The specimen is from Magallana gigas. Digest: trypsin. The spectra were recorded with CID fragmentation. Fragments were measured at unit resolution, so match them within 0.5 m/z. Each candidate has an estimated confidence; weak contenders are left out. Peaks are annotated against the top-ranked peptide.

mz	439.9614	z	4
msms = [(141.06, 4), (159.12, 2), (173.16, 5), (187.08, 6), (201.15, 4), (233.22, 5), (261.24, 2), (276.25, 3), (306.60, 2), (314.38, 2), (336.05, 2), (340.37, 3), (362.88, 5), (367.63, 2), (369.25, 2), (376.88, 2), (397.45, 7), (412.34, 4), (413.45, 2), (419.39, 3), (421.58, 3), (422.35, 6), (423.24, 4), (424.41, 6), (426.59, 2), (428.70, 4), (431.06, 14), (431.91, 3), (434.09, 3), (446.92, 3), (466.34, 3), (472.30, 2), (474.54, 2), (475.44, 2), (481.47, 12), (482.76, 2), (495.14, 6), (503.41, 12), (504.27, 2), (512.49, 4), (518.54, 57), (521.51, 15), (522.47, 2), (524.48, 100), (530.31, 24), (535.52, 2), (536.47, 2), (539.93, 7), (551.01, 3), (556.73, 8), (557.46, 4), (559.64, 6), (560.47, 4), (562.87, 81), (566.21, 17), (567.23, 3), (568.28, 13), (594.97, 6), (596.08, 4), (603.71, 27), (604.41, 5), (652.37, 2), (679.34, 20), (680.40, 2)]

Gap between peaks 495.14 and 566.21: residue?
The difference is 71.07, which corresponds to alanine (A), residue mass 71.04.

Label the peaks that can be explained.
495.14 y4 | 566.21 y5 | 679.34 y6 | 503.41 y9^2+ | 481.47 y13^3+ | 524.48 y14^3+ | 562.87 y15^3+ | 187.08 b2 | 431.06 b4 | 568.28 b5 | 482.76 b9^2+ | 159.12 a2 | 431.91 b4 iso1 | 567.23 y5 iso1 | 680.40 y6 iso1

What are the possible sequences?
ADEDHALLVNIADHSH
Est. probability: 99%